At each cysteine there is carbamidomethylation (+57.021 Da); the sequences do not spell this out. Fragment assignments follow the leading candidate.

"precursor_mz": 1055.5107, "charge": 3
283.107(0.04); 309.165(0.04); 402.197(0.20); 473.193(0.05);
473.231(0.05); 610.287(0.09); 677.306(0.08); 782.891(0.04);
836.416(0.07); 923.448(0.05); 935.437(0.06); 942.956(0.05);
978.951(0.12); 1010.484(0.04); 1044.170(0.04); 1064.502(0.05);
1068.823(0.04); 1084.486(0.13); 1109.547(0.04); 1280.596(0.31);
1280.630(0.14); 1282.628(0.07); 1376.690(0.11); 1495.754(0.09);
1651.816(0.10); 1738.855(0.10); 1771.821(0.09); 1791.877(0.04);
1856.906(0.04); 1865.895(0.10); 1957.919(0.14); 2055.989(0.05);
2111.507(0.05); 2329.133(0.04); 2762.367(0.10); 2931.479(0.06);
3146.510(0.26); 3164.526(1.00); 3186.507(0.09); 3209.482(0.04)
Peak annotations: y4 = 402.197; y6 = 610.287; y10 = 1084.486; y12 = 1280.596; y18(2+) = 935.437; y19(2+) = 978.951; y20 = 2055.989; y23 = 2329.133; b5 = 473.231; b8 = 836.416; b9 = 923.448; b10 = 1010.484; b11 = 1109.547; b15 = 1495.754; b14-H2O = 1376.690; b17-H2O = 1651.816; b18-H2O = 1738.855; p = 3164.526
Proposed peptides:
1. QSSGLYSLSSVVSVTSSSQPVTCNVAHPATN (0.90)
Elemental formula: C132H214N38O50S
Calculated mass: 3163.5092 Da
Precursor error: +0.3 ppm
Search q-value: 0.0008
Observed mass: 3163.510 Da
Peptide ends: one end was not made by the enzyme

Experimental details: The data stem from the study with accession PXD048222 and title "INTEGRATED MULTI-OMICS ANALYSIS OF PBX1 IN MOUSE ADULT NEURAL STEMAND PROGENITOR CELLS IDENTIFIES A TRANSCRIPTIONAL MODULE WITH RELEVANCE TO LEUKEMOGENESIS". organism=Mus musculus. The proteins had been digested by trypsin. Instrument used: timsTOF Pro 2. Fragments with a clear isotope pattern were recalculated as singly charged ions.